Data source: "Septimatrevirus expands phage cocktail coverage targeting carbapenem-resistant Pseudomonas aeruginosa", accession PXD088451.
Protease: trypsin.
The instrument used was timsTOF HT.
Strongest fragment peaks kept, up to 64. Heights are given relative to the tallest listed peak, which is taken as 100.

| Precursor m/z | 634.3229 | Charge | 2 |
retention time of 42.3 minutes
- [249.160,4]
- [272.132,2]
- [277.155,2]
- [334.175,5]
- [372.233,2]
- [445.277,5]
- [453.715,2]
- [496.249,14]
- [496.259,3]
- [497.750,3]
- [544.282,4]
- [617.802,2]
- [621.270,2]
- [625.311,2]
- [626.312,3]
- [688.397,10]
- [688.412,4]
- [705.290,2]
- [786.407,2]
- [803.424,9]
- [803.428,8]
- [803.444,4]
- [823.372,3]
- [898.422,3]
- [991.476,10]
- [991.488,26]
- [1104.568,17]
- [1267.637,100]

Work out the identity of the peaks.
- a2, 249.160
- b2, 277.155
- b3, 334.175
- y4, 445.277
- y9²⁺, 496.249
- y10-NH3²⁺, 544.282
- prec-H2O²⁺, 625.311
- y6, 688.397
- y7-NH3, 786.407
- y7, 803.424
- b7, 823.372
- y9, 991.488
- y10, 1104.568
- prec, 1267.637

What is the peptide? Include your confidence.
1. YLGMDKDGQLK - 99%

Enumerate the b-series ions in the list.
b2, b3 and b7.

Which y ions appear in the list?
y4, y6, y7, y9 and y10.

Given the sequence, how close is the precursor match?
A theoretical m/z of 634.3212 puts the error at +2.7 ppm.